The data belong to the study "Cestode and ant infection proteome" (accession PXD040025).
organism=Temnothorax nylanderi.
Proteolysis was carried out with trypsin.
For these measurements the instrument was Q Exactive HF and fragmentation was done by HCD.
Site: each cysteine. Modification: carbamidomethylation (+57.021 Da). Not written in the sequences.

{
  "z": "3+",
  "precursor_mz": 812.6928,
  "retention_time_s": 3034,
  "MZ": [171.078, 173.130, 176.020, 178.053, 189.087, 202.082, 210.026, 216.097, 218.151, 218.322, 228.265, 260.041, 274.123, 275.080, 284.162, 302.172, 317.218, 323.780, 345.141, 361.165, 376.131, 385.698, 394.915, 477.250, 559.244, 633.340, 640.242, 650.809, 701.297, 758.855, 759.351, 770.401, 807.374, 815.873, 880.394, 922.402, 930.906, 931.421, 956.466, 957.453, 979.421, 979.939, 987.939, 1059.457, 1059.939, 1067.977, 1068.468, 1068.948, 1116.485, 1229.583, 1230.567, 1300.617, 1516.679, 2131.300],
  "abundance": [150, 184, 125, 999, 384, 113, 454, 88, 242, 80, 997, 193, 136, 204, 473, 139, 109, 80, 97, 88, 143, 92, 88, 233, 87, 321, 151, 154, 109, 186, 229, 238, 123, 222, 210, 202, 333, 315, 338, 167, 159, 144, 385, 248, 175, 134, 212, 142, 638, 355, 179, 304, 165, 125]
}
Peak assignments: 218.151 -> y2; 317.218 -> y3; 477.250 -> y4; 633.340 -> y6; 770.401 -> y7; 956.466 -> y9; 1116.485 -> y10; 1229.583 -> y11; 1300.617 -> y12; 650.809 -> y12^2+; 1516.679 -> y14; 758.855 -> y14^2+; 815.873 -> y15^2+; 880.394 -> y16^2+; 987.939 -> y18^2+; 189.087 -> b2; 302.172 -> b3; 922.402 -> y17-NH3^2+; 979.421 -> y18-NH3^2+; 171.078 -> b2-H2O; 284.162 -> b3-H2O; 202.082 -> int NS; 216.097 -> int NT; 274.123 -> int IC; 275.080 -> int CN; 345.141 -> int NTE; 376.131 -> int CNT; 759.351 -> y14^2+ isotope
Possible peptides:
  TSICNTENSEALCGEHGVCVAK (99%)
Mods: only the fixed ones; Calculated mass: 2435.0515 Da; Precursor error: +2.1 ppm; Share of listed intensity explained: 52%; Bonds covered: 15 of 21; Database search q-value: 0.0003; Order not fixed by the main ion series: T1-S2, N5-T6, S9-E10, G14-E15, G17-V18, A21-K22